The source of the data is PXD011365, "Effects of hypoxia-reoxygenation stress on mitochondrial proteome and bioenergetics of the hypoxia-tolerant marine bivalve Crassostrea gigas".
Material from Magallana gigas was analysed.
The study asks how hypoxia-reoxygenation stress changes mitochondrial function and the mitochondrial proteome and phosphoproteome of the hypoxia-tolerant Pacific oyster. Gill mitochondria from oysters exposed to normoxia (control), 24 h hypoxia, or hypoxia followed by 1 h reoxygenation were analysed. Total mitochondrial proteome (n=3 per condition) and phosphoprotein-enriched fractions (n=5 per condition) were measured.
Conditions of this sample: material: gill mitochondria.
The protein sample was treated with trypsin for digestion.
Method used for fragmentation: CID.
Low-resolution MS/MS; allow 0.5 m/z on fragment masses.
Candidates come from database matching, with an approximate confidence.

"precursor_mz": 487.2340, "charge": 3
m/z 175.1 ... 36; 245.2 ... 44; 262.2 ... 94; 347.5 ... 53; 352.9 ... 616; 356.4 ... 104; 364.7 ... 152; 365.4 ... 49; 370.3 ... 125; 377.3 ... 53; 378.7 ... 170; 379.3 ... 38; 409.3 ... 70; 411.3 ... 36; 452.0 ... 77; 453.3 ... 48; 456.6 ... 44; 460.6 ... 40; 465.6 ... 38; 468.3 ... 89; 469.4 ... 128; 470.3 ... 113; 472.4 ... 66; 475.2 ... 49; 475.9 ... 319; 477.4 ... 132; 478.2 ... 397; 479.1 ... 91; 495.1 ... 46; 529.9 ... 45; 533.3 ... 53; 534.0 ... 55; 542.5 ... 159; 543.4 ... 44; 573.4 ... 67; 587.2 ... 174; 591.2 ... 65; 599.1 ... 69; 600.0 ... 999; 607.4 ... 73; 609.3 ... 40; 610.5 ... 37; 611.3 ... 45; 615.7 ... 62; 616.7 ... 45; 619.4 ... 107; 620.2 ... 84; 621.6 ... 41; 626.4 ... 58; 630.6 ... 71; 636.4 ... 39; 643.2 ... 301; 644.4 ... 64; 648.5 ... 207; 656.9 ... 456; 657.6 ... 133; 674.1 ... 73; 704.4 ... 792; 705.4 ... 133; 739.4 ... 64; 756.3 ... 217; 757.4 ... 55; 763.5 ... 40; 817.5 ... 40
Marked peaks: y4 478.2; y5 607.4; y6 704.4; y6^2 352.9; y7 817.5; y7^2 409.3; y9^2 542.5; y10^2 600.0; y11^2 656.9; b2 262.2; b5 643.2; b6 756.3; b6^2 378.7; b11^2 657.6; b11-H2O^2 or y11-NH3^2 648.5; y4+i 479.1; b5+i 644.4; y6+i 705.4; b6+i 757.4
Best candidate: FNDEHIPESPFK - 99%
Modifications: none
Elemental formula: C67H94N16O21
Theoretical neutral mass: 1458.6779 Da
Mass error: +1.5 ppm
Backbone bonds with an ion: 8 of 11
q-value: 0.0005